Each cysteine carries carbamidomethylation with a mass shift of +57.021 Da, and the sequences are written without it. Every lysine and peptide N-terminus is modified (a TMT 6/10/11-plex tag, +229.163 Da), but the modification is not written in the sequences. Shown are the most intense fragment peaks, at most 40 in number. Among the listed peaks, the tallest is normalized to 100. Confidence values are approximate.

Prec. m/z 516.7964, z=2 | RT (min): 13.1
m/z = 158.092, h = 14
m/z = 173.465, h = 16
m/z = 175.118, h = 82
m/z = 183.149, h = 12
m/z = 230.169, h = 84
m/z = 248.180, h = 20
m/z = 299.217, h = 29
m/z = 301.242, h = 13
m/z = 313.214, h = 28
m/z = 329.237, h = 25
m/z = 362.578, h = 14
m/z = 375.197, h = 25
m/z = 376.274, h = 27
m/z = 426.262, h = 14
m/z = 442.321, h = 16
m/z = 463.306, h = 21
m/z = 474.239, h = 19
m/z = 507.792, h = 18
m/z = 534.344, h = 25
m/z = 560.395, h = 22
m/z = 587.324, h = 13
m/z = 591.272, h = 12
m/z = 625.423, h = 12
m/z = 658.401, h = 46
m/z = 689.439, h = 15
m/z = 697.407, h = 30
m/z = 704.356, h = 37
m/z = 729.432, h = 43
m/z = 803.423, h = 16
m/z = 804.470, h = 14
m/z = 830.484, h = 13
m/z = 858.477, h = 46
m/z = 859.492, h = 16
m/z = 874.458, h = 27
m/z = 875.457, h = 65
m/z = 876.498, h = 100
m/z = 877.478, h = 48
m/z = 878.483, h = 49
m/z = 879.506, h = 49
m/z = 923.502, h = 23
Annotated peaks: y1-NH3 (158.092); y1 (175.118); tag ion (230.169); a1 (301.242); b1 (329.237); y3 (375.197); b2 (442.321); precursor-H2O++ (507.792); y5 (591.272); b4 (658.401); y6 (704.356); b5 (729.432); a6 (830.484); b6 (858.477)
Possible sequences:
1. VLSEAER - high
Intensity explained: 40%; Bonds covered: 5 of 6; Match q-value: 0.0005; Residues whose order the peaks leave open: S3-E4

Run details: Species sampled: Thermochaetoides thermophila. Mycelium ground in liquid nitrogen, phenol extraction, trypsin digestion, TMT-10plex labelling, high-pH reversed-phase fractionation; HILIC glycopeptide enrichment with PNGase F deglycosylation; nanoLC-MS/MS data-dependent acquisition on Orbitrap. Sample details: strain: CGMCC 3.17990; material: mycelium; medium: CCM medium; time: 3 days growth; temperature: 30, 50 and 55 °C mixed in one TMT set; fraction: 6. The peptides result from digestion with trypsin. Instrument: Q Exactive Plus; fragmentation: HCD.